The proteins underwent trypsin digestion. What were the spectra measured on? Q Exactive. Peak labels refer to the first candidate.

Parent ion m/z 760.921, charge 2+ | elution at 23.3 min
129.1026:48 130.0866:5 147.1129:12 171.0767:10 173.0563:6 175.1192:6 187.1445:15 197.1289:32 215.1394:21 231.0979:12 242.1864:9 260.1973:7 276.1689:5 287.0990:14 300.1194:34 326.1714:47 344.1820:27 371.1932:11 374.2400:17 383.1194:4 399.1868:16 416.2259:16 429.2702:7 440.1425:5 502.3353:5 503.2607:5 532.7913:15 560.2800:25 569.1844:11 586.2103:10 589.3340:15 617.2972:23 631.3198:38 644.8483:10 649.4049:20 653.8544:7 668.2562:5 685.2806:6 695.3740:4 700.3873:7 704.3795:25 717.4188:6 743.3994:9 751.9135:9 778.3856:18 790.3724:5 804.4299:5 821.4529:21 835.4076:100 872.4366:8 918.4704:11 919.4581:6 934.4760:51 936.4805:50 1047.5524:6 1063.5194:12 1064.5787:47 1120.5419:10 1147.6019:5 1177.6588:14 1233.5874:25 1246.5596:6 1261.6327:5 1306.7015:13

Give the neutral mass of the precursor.
Neutral mass: 1519.827 Da; formula: (m/z − 1.00728) × 2.

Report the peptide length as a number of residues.
Number of residues: 13.

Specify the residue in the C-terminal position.
K, lysine.

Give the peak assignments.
[(147.1129, "y1 +K"), (260.1973, "y2 +L"), (374.2400, "y3 +N"), (502.3353, "y4 +K"), (649.4049, "y5 +F"), (821.4529, "y7 +GD"), (936.4805, "y8 +D"), (1064.5787, "y9 +K"), (532.7913, "y9++"), (1177.6588, "y10 +I"), (589.3340, "y10++"), (1306.7015, "y11 +E"), (653.8544, "y11++"), (704.3795, "y12++ +T"), (215.1394, "b2 +IT"), (344.1820, "b3 +E"), (700.3873, "b6 +IKD"), (872.4366, "b8 +GD"), (1147.6019, "b10 +FK"), (1261.6327, "b11 +N"), (631.3198, "b11++"), (129.1026, "y1-H2O"), (130.0866, "y1-NH3"), (242.1864, "y2-H2O"), (804.4299, "y7-NH3"), (918.4704, "y8-H2O"), (919.4581, "y8-NH3"), (1047.5524, "y9-NH3"), (644.8483, "y11-H2O++"), (695.3740, "y12-H2O++"), (197.1289, "b2-H2O"), (326.1714, "b3-H2O"), (187.1445, "a2"), (751.9135, "precursor-H2O++"), (173.0563, "int(DG)"), (231.0979, "int(TE)"), (276.1689, "int(FK)")]

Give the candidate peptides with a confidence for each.
- ITEIKDGDFKNLK - 99%

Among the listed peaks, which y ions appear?
y1, y2, y3, y4, y5, y7, y8, y9, y10, y11 and y12.

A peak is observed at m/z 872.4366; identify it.
The ion b8 gives the peak at m/z 872.4366; it corresponds to the first 8 residues (ITEIKDGD), charge 1+.

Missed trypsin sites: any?
Count: 2. Location: after K5 and K10.